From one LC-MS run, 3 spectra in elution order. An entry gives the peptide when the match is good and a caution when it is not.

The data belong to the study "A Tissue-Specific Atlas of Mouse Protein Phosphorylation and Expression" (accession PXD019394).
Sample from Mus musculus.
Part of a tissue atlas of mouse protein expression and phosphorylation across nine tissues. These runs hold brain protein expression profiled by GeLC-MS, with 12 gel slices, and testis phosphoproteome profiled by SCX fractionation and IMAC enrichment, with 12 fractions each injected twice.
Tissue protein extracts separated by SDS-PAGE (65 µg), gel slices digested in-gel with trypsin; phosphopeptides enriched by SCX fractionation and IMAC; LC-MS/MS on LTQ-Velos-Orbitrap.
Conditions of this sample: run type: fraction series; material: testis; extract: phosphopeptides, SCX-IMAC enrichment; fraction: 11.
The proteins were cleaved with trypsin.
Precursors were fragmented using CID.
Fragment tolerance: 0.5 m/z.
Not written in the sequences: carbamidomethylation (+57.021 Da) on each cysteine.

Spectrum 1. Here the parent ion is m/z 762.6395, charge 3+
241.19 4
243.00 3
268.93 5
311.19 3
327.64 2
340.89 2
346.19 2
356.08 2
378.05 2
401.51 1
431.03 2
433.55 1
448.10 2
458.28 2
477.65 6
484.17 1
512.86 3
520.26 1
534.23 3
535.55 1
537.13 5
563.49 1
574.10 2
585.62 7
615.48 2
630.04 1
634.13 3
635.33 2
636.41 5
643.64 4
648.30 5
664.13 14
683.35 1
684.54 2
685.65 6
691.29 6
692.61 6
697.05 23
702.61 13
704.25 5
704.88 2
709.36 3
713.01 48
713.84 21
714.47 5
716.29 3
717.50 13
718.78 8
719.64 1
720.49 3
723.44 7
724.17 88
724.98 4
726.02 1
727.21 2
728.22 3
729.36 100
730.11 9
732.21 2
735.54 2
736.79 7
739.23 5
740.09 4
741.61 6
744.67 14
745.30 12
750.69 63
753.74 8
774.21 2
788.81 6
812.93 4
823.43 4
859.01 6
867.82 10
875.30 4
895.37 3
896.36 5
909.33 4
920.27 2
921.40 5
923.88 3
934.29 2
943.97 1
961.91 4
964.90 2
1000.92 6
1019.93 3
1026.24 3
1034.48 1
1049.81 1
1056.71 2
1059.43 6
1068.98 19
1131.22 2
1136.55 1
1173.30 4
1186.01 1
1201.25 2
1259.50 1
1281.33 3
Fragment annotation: -
Call: not identified

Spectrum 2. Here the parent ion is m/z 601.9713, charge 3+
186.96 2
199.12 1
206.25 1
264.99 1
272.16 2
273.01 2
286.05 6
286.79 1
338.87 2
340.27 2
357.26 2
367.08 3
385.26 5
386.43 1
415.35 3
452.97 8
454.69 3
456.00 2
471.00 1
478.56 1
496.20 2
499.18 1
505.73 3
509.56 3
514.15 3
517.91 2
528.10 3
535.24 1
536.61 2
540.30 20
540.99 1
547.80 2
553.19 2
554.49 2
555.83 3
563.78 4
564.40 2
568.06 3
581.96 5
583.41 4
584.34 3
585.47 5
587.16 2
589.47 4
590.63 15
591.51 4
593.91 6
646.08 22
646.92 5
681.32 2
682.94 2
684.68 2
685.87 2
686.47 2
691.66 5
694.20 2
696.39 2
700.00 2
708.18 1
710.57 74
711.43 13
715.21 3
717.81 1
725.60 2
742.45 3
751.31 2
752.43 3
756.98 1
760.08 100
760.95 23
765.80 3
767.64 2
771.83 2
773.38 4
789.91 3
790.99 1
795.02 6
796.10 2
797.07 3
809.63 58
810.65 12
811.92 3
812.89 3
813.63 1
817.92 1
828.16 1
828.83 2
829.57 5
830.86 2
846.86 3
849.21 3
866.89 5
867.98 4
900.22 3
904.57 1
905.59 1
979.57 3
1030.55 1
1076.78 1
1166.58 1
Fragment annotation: 590.63: y5 | 452.97: y8 2+ +GEK | 509.56: y9 2+ +I | 646.08: y11 2+ +SW | 710.57: y12 2+ +E | 760.08: y13 2+ +V | 809.63: y14 2+ +V | 540.30: y14 3+ | 286.05: b3 +ADV | 385.26: b4 +V | 514.15: b5 +E | 583.41: b6-H2O | 386.43: b4 isotope | 591.51: y5 isotope
Call: ADVVESWIGEKENSLK
Assignment confidence: 0.90
Formula: C79H126N20O28
Share of listed intensity explained: 56%
Taxon: Mus musculus

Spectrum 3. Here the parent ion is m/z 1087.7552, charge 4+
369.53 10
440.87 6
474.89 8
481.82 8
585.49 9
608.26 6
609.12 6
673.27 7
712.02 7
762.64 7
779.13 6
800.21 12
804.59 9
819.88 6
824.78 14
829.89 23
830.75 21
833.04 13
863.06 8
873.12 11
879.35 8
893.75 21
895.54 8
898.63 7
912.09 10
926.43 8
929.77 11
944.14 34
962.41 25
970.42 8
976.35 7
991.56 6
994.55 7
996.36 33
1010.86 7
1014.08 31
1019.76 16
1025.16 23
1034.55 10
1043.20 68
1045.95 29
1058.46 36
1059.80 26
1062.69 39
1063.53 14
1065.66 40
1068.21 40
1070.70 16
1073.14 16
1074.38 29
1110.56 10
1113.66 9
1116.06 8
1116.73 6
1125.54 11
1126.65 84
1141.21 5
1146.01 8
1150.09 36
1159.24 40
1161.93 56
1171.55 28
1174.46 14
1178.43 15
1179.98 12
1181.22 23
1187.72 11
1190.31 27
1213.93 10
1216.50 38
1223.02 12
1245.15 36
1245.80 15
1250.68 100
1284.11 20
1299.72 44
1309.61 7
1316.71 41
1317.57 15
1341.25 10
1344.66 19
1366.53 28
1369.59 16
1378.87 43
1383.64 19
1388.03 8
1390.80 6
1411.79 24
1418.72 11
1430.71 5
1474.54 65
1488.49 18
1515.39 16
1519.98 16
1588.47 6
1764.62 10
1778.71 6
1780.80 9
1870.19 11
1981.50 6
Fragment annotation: 879.35: y15 2+ | 944.14: y16 2+ +E | 1116.06: y19 2+ +SQE | 1179.98: y20 2+ +Q | 1245.80: y21 2+ +M | 1309.61: y22 2+ +Q | 1366.53: y23 2+ +N | 1250.68: y31 3+ | 1981.50: y33 2+ +LV | 474.89: b8 2+ | 1430.71: b12 | 929.77: b15 2+ +WNQ | 1488.49: b25 2+ | 1125.54: y9-H2O | 1126.65: y9-NH3 | 1515.39: y25-H2O 2+ | 1059.80: y26 3+ or b17 2+
Call: EEQLVSFDSHEEWNQMQSQEEEAAITEQDLELIKER
Assignment confidence: 0.80